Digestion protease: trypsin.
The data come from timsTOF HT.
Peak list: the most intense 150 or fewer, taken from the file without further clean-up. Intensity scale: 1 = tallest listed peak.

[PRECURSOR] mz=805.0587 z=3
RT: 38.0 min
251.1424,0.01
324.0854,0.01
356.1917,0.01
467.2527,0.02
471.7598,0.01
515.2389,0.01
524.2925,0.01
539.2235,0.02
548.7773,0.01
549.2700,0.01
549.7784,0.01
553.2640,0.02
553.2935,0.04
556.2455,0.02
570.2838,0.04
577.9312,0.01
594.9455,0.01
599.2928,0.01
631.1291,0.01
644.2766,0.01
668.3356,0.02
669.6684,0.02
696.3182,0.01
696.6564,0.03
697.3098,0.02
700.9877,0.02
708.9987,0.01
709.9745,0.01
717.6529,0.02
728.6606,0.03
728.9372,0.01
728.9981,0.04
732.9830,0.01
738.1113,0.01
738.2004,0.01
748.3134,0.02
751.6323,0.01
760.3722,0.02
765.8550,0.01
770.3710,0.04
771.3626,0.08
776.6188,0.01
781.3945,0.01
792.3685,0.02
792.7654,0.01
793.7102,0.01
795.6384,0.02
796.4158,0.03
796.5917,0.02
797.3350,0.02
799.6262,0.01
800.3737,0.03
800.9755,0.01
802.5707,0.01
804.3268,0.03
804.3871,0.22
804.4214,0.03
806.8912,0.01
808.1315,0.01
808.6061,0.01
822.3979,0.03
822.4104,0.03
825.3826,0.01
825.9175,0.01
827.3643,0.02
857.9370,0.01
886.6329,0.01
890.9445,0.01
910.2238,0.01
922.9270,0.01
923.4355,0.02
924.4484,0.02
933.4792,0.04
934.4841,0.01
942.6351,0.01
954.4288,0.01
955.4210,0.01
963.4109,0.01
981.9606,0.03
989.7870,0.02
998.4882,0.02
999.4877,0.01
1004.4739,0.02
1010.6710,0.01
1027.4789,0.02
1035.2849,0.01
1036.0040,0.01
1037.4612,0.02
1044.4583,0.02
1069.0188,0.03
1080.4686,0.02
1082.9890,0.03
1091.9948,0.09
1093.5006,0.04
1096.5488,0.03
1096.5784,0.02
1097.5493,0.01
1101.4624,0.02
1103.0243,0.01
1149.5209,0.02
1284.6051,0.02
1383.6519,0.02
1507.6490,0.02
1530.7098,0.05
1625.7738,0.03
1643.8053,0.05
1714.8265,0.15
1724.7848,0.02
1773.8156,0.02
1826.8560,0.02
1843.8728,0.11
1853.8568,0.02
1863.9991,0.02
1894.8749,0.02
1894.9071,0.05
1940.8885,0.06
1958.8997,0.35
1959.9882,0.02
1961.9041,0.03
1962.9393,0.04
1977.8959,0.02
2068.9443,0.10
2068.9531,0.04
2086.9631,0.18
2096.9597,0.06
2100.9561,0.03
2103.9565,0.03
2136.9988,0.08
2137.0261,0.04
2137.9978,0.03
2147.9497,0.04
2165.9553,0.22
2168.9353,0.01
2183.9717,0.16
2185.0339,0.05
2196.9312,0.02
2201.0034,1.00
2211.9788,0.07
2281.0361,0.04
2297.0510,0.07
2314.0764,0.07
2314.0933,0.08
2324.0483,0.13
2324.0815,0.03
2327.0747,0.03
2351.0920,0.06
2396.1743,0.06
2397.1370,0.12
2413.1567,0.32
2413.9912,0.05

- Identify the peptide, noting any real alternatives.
  VINQDEALM(ox)TWYHKDFATSK
Chance of being right: 99%

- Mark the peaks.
  2201.0034: y18+, 1958.8997: y16+, 2413.1567: p+, 2086.9631: y17+, 2183.9717: y18-NH3+, 1714.8265: y14+, 1843.8728: y15+, 2068.9443: y17-H2O+, 1091.9948: y18-H2O++, 2136.9988: y18-CH4SO+, 2297.0510: y19-NH3+, 2314.0764: y19+, 1940.8885: y16-H2O+, 1530.7098: y12+, 1894.9071: y16-CH4SO+, 1643.8053: y13+, 933.4792: y8+, 553.2935: y5+, 770.3710: b7+, 570.2838: b5+, 822.3979: y13++, 800.3737: b13-H2O++, 796.4158: y7+, 1096.5488: y9+, 2137.9978: y18-CH4SO+ M+1, 1625.7738: y13-H2O+, 668.3356: y6+, 1826.8560: y15-NH3+, 1383.6519: y11+, 467.2527: y8++, 1004.4739: b16++, 553.2640: b5-NH3+, 765.8550: y12++, 356.1917: internal-INQ, 548.7773: y9++, 1097.5493: y9+ M+1, 934.4841: y8+ M+1

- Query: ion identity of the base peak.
  The peak at m/z 2201.0034 is the ion y18+, which here means the last 18 residues (NQDEALMTWYHKDFATSK), charge 1+.

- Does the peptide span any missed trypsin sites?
  missed=1; after K14.